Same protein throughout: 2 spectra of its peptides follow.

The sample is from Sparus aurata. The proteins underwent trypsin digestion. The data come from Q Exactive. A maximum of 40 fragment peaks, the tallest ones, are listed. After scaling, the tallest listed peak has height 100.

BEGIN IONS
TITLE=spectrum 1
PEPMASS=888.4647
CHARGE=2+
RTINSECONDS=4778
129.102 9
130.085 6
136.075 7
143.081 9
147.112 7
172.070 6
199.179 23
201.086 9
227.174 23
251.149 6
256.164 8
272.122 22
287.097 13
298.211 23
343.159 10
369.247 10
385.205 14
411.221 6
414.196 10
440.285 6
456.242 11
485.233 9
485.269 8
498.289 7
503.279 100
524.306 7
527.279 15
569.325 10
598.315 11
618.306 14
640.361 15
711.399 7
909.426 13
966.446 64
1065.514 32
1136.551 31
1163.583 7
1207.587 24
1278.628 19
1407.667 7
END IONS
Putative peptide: LLAAEAAAVGYQDPSTAK
Assignment confidence: firm
Peak assignments: {"y1 +K": 147.112, "y5": 503.279, "y6 +D": 618.306, "y8 +YQ": 909.426, "y9 +G": 966.446, "y10 +V": 1065.514, "y11 +A": 1136.551, "y12 +A": 1207.587, "y13 +A": 1278.628, "y14 +E": 1407.667, "b2 +LL": 227.174, "b3 +A": 298.211, "b4 +A": 369.247, "b5 +E": 498.289, "b6 +A": 569.325, "b7 +A": 640.361, "b8 +A": 711.399, "y1-H2O": 129.102, "y1-NH3": 130.085, "y5-H2O": 485.269, "a2": 199.179, "int AA": 143.081, "int AE": 201.086, "int LAA": 256.164, "int AAE": 272.122, "int AAEA": 343.159, "int LAAE": 385.205, "Imm-Y": 136.075}

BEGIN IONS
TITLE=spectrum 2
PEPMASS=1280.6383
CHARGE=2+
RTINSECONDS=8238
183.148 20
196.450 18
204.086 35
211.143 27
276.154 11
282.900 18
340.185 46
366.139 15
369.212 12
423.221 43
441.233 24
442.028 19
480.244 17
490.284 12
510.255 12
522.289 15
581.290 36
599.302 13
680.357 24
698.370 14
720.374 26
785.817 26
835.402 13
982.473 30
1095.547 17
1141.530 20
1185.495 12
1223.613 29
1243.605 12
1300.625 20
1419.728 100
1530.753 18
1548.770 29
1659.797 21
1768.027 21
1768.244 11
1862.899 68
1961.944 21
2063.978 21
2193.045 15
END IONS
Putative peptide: ASPIETVGEQEPVGAIFDTETLEK
Assignment confidence: firm
Peak assignments: {"y2 +EK": 276.154, "y4 +TL": 490.284, "y6 +TE": 720.374, "y7 +D": 835.402, "y8 +F": 982.473, "y9 +I": 1095.547, "y11 +GA": 1223.613, "y13 +PV": 1419.728, "y14 +E": 1548.770, "y17 +GEQ": 1862.899, "y18 +V": 1961.944, "b4": 369.212, "b6 +ET": 599.302, "b7 +V": 698.370, "b11": 1141.530, "y14-H2O": 1530.753, "y15-NH3": 1659.797, "b5-H2O": 480.244, "b6-H2O": 581.290, "b7-H2O": 680.357, "int PI-CO": 183.148, "int PI": 211.143, "int PIE": 340.185, "int PIET": 441.233}

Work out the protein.
Desmoplakin b (LOC115591463, A0A671W225).